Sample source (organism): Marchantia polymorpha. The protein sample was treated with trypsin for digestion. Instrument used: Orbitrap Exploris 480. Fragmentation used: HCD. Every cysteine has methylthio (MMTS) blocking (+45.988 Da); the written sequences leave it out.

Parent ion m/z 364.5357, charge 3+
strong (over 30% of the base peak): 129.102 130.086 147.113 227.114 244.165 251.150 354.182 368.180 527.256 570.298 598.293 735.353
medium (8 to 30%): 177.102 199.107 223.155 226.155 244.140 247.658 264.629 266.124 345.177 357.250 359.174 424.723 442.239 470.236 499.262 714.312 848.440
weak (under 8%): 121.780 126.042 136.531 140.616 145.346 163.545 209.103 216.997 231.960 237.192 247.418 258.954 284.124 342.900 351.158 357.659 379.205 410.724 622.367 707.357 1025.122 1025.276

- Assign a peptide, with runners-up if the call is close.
  SRPEGAHLPK
P(correct): 99%

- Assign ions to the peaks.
  147.113 → y1
244.165 → y2
357.250 → y3
247.658 → y4²⁺
622.367 → y6
244.140 → b2
470.236 → b4
527.256 → b5
598.293 → b6
735.353 → b7
368.180 → b7²⁺
848.440 → b8
424.723 → b8²⁺
129.102 → y1-H2O
130.086 → y1-NH3
226.155 → y2-H2O
227.114 → b2-NH3
359.174 → b7-H2O²⁺
442.239 → a4
499.262 → a5
570.298 → a6
707.357 → a7
209.103 → internal AH
223.155 → internal HL-CO
251.150 → internal HL
266.124 → internal GAH
284.124 → internal PEG
379.205 → internal GAHL

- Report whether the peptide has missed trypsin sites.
  None were missed.

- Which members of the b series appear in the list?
  b2, b4, b5, b6, b7 and b8.